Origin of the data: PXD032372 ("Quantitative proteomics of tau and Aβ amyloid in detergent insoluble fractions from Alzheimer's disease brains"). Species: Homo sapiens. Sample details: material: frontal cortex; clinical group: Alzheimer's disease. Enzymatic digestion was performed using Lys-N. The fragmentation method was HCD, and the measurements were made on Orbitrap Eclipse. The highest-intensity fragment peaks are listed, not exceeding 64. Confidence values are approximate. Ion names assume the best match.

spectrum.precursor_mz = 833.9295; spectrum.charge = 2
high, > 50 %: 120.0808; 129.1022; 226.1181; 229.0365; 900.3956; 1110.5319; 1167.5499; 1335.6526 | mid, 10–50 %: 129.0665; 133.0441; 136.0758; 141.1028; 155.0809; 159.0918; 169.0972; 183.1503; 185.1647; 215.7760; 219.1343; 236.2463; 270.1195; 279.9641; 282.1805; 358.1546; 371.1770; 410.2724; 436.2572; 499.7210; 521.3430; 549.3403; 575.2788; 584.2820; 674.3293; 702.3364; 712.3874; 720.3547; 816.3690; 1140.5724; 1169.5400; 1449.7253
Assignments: {"1167.5499": "b10", "120.0808": "Imm-F", "1335.6526": "b12", "900.3956": "b7", "226.1181": "int. GPA", "1110.5319": "b9", "282.1805": "int. PAL", "549.3403": "int. PLGPAL", "575.2788": "b5-H2O", "436.2572": "int. PLGPA", "584.2820": "b10^2", "133.0441": "Imm-C(cam)", "219.1343": "y2", "371.1770": "int. C(cam)PL"}
Possible peptides:
* KTFDTFC(cam)PLGPALVT [90%]
Modified residues: carbamidomethylation on C7; Cleavages seen: 5 of 14; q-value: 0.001